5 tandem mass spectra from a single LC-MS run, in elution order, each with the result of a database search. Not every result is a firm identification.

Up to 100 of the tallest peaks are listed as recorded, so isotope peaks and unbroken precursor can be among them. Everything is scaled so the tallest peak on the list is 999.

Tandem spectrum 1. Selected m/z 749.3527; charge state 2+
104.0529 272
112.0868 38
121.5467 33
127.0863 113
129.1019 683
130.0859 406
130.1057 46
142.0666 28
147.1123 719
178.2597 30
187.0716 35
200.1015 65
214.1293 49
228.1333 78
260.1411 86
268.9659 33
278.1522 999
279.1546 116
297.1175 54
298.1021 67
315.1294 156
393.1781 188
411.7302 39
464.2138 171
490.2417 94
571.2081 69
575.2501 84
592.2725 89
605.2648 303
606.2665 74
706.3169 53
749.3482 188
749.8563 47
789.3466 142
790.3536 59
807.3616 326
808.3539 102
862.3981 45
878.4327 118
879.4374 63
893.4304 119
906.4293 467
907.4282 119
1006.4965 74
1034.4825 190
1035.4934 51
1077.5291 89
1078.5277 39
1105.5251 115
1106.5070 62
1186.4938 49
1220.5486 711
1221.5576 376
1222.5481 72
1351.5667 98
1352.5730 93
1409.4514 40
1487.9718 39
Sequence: (+57.02)-RFEDTTVQADMK
Estimated confidence: probable, 85%
Other possibilities: none
Peak annotations: 278.1522 [y2], 147.1123 [y1], 1220.5486 [b10], 129.1019 [y1-18], 906.4293 [b7], 130.0859 [y1-17], 1221.5576 [b10 13C], 807.3616 [b6], 605.2648 [b4], 104.0529 [immonium M], 1034.4825 [b8], 393.1781 [y3], 749.3482 [p(2+)], 464.2138 [y4], 315.1294 [int. QAD], 789.3466 [b6-18], 907.4282 [b7 13C], 893.4304 [y8], 878.4327 [a7], 279.1546 [y2 13C], 1105.5251 [b9], 490.2417 [b3], 1077.5291 [a9], 592.2725 [y5], 260.1411 [y2-18], 575.2501 [y5-17], 228.1333 [int. VQ], 606.2665 [b4 13C], 1006.4965 [a8], 200.1015 [int. QA], 879.4374 [a7 13C], 790.3536 [b6-18 13C], 706.3169 [b5], 1035.4934 [b8 13C], 214.1293 [b1], 749.8563 [p(2+) 13C], 130.1057 [y1-18 13C], 1078.5277 [a9 13C], 112.0868 [immonium R-17], 187.0716 [int. AD]

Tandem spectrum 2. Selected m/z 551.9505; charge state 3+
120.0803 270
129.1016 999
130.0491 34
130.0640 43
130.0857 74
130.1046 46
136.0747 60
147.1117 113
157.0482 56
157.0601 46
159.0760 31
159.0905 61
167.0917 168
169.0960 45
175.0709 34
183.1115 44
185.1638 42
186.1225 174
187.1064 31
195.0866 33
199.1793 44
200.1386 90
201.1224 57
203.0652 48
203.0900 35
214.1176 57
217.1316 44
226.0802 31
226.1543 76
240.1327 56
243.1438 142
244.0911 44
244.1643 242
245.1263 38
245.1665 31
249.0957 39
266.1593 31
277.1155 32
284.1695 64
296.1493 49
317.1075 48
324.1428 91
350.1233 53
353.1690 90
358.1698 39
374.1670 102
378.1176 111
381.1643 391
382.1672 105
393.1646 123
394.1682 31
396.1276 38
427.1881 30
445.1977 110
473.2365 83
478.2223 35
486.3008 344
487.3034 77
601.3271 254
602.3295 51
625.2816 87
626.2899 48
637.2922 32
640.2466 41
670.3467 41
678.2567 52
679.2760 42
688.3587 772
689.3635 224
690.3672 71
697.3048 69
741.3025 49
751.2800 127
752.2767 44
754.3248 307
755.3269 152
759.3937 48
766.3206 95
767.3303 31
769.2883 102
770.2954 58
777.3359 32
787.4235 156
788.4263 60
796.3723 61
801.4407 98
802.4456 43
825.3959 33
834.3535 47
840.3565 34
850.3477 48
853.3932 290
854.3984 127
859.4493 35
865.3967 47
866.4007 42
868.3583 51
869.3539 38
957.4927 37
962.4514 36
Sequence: (+57.02)-HWPFEVISDGGKPK
Estimated confidence: likely, 75%
Other possibilities: H(+57.02)WPFEVISDGGKPK [unlikely, 10%]
Same sequence; the site is what is uncertain.
Peak annotations (top candidate): 129.1016 [y1-18], 688.3587 [y7], 381.1643 [b2], 486.3008 [y5], 754.3248 [b5], 853.3932 [b6], 120.0803 [immonium F], 601.3271 [y6], 244.1643 [y2], 689.3635 [y7 13C], 186.1225 [int. GK], 167.0917 [a1], 755.3269 [b5 13C], 243.1438 [int. GGK], 854.3984 [b6 13C], 147.1117 [y1], 382.1672 [b2 13C], 374.1670 [int. PFE], 801.4407 [y8], 353.1690 [a2], 625.2816 [b4], 473.2365 [int. PFEV], 487.3034 [y5 13C], 226.1543 [y2-18], 130.0857 [y1-17], 690.3672 [y7 13C2], 159.0905 [immonium W], 201.1224 [int. IS], 602.3295 [y6 13C], 203.0652 [int. SD], 626.2899 [b4 13C], 317.1075 [int. SDGG], 183.1115 [int. IS-18], 217.1316 [int. PF-28], 802.4456 [y8 13C], 670.3467 [y7-18], 358.1698 [int. DGGK], 245.1263 [int. PF], 175.0709 [int. SD-28], 195.0866 [b1], 825.3959 [a6], 277.1155 [int. FE], 245.1665 [y2 13C]

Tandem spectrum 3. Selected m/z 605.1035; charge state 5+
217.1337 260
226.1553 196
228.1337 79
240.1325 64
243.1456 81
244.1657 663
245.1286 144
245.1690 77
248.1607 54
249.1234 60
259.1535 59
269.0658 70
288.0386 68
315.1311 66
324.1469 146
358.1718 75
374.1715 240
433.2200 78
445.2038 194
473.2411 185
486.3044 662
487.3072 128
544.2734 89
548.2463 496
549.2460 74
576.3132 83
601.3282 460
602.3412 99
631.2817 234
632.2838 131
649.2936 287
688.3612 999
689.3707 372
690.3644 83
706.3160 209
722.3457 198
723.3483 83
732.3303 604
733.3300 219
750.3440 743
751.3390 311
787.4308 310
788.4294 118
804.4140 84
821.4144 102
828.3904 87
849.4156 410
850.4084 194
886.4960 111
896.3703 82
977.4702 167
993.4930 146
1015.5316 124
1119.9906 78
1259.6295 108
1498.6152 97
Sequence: RFEDTTVQADM(+15.99)KHWPFEVVSDGGKPK with an M+1 precursor
Estimated confidence: likely, 80%
Other possibilities: none
Peak annotations: 688.3612 [y7], 750.3440 [b6], 244.1657 [y2], 486.3044 [y5], 732.3303 [b6-18], 548.2463 [b4], 601.3282 [y6], 849.4156 [b7], 689.3707 [y7 13C], 787.4308 [y8], 649.2936 [b5], 217.1337 [int. PF-28], 374.1715 [int. PFE], 631.2817 [b5-18], 733.3300 [b6-18 13C], 722.3457 [a6], 226.1553 [y2-18], 473.2411 [int. PFEV], 977.4702 [b8], 324.1469 [int. HW], 245.1286 [int. PF], 632.2838 [b5-18 13C], 487.3072 [y5 13C], 1015.5316 [y10], 788.4294 [y8 13C], 886.4960 [y9], 821.4144 [a7], 723.3483 [a6 13C], 243.1456 [int. GGK], 228.1337 [int. VQ], 433.2200 [b3], 245.1690 [y2 13C], 358.1718 [int. DGGK], 549.2460 [b4 13C], 315.1311 [int. QAD]

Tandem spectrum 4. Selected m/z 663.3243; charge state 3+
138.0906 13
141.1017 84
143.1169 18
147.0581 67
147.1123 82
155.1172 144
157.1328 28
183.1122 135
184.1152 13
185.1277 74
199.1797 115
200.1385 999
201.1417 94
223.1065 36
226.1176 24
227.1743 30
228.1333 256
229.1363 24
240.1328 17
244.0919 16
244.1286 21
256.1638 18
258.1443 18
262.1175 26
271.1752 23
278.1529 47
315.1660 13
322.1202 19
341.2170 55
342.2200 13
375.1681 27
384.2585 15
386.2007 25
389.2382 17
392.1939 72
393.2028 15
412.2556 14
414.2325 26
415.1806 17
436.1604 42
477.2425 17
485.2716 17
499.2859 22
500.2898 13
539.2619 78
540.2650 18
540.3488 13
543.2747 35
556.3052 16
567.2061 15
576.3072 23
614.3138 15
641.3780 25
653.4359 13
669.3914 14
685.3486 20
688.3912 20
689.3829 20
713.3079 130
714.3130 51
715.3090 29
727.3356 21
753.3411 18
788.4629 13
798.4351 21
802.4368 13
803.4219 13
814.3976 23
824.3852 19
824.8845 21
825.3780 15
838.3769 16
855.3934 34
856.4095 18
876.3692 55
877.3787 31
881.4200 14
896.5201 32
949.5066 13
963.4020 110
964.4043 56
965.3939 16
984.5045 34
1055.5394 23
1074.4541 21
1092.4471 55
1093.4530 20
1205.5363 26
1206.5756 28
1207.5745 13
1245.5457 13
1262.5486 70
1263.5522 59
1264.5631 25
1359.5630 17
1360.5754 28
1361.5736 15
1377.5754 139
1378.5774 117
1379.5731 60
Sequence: NIIAAKN(+0.98)GLESYC(+71.04)FNMK
Estimated confidence: confident, 99%
Other possibilities: none
Peak annotations: 200.1385 [a2], 228.1333 [b2], 1377.5754 [y11], 713.3079 [y5], 1378.5774 [y11 13C], 199.1797 [int. II-28], 963.4020 [y7], 201.1417 [a2 13C], 147.1123 [y1], 539.2619 [y4], 185.1277 [int. IA], 392.1939 [y3], 1262.5486 [y10], 1379.5731 [y11 13C2], 1263.5522 [y10 13C], 964.4043 [y7 13C], 341.2170 [b3], 876.3692 [y6], 1092.4471 [y8], 714.3130 [y5 13C], 278.1529 [y2], 436.1604 [int. C(+71.04)FN], 896.5201 [b9], 877.3787 [y6 13C], 227.1743 [int. II], 1360.5754 [y11-18 13C], 157.1328 [int. IA-28], 375.1681 [y3-17], 414.2325 [int. KN(+0.98)GL], 262.1175 [int. FN], 1205.5363 [y9], 1264.5631 [y10 13C2], 386.2007 [int. AAKN(+0.98)], 229.1363 [b2 13C], 271.1752 [int. AAK], 824.8845 [y14(2+) 13C], 244.1286 [int. KN(+0.98)], 1093.4530 [y8 13C], 322.1202 [int. C(+71.04)F], 824.3852 [y14(2+)], 753.3411 [y12(2+)], 256.1638 [int. IAA], 540.2650 [y4 13C], 1359.5630 [y11-18], 415.1806 [int. N(+0.98)GLE], 384.2585 [a4], 1361.5736 [y11-18 13C2], 567.2061 [int. C(+71.04)FNM], 412.2556 [b4], 315.1660 [int. AKN(+0.98)], 342.2200 [b3 13C]

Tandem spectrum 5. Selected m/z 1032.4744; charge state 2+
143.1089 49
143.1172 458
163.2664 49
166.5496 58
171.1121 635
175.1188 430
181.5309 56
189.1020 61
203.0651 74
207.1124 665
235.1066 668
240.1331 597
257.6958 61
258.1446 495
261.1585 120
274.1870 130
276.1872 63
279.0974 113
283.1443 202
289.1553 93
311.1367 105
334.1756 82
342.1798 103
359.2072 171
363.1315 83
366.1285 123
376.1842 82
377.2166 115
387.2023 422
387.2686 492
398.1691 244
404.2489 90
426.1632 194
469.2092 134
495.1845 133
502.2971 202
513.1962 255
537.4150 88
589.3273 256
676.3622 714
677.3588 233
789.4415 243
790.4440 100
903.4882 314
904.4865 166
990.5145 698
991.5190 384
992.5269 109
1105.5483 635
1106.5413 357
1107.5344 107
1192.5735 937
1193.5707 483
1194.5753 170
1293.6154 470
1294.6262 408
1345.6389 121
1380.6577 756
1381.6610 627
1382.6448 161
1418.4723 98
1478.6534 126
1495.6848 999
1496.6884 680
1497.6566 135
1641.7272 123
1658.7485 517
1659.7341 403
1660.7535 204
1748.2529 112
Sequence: AVSFYDSTSDSNLSSDLVR with an M+1 precursor
Estimated confidence: probable, 90%
Other possibilities: none
Peak annotations: 1495.6848 [y14], 1192.5735 [y11], 1380.6577 [y13], 676.3622 [y6], 990.5145 [y9], 1496.6884 [y14 13C], 235.1066 [int. SF], 207.1124 [int. SF-28], 1105.5483 [y10], 171.1121 [b2], 1381.6610 [y13 13C], 240.1331 [b3-18], 1658.7485 [y15], 258.1446 [b3], 387.2686 [y3], 1193.5707 [y11 13C], 1293.6154 [y12], 143.1172 [a2], 175.1188 [y1], 387.2023 [b4-18], 1294.6262 [y12 13C], 991.5190 [y9 13C], 903.4882 [y8], 589.3273 [y5], 513.1962 [int. SFYD], 398.1691 [int. SFY], 789.4415 [y7], 283.1443 [int. FY-28], 502.2971 [y4], 426.1632 [int. FYD], 1194.5753 [y11 13C2], 904.4865 [y8 13C], 274.1870 [y2], 1478.6534 [y14-17], 1641.7272 [y15-17], 366.1285 [int. YDS], 279.0974 [int. YD], 992.5269 [y9 13C2], 311.1367 [int. FY], 790.4440 [y7 13C], 334.1756 [int. VSF], 203.0651 [int. DS]

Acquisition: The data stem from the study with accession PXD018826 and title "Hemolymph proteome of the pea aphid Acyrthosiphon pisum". This one is from Acyrthosiphon pisum. Peptides were generated by digestion with trypsin. Acquisition was done on Q Exactive.